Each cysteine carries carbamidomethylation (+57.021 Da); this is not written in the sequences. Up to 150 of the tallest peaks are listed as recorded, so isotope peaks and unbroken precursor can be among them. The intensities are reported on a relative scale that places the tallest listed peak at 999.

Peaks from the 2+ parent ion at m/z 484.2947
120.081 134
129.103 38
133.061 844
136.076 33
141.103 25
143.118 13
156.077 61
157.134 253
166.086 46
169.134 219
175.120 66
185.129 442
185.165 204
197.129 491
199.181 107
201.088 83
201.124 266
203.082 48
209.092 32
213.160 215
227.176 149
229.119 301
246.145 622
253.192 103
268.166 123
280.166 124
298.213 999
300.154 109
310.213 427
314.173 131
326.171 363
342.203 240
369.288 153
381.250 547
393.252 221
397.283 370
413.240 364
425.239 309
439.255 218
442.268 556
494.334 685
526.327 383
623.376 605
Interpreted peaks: 133.061 y1 +N | 246.145 y2 +I | 442.268 y4 +PV | 185.129 b2 +AL | 298.213 b3 +L | 397.283 b4 +V | 526.327 b5 +E | 623.376 b6 +P | 229.119 y2-NH3 | 425.239 y4-NH3 | 157.134 a2 | 369.288 a4 | 169.134 internal PV-CO | 185.165 internal LV-CO | 197.129 internal PV | 199.181 internal LL-CO | 213.160 internal LV | 227.176 internal LL | 310.213 internal PVI | 326.171 internal VEP | 342.203 internal LVE | 439.255 internal LVEP
Possible identities:
1. ALLVEPVIN | 99%
PTMs: none | Formula: C45H78N10O13 | Calculated mass: 966.5750 Da | Bond coverage: 7 of 8 | Organism: Homo sapiens | Termini: one end was not made by the enzyme | Residues whose order the peaks leave open: A1-L2

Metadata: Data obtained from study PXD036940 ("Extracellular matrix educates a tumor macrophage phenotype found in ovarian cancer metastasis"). The specimen is from Homo sapiens. Sample conditions: clinical group: ovarian cancer metastasis; extract: ECM enrichment, urea solubilization, trypsin digest. The proteins were cleaved with trypsin. The spectra were recorded on Q Exactive.